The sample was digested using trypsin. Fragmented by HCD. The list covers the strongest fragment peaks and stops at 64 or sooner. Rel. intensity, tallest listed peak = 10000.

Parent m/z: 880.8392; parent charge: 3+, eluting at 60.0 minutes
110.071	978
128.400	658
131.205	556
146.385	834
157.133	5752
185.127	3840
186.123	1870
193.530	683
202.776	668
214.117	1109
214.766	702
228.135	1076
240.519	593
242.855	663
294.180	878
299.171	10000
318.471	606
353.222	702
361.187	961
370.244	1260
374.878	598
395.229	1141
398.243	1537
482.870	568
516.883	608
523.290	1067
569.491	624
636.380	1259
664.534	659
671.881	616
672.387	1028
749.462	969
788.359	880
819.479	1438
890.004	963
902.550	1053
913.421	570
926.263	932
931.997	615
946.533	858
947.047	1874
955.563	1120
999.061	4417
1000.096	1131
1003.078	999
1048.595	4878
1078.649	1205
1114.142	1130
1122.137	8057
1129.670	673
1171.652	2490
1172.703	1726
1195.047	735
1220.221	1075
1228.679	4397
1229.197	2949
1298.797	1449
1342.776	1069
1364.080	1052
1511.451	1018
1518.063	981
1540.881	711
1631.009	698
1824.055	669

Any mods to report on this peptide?
Modifications to report: none.

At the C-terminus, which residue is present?
K, lysine.

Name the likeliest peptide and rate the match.
AINVFVSANRLIHQTNLILQTFK 99%

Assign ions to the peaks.
110.071 immonium H | 157.133 a2+ | 185.127 b2+ | 186.123 int NV-CO | 214.117 int NV | 228.135 int IN | 294.180 y2+ | 299.171 b3+ | 361.187 int NVF | 370.244 a4+ | 395.229 y3+ | 398.243 b4+ | 523.290 y4+ | 636.380 y5+ | 671.881 y11++ | 749.462 y6+ | 890.004 b16++ | 946.533 b17++ | 947.047 y16-NH3++ | 955.563 y16++ | 999.061 y17++ | 1003.078 b18++ | 1048.595 y18++ | 1122.137 y19++ | 1171.652 y20++ | 1228.679 y21++

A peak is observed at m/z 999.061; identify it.
At m/z 999.061: y17++, corresponding to the last 17 residues (SANRLIHQTNLILQTFK), charge 2+.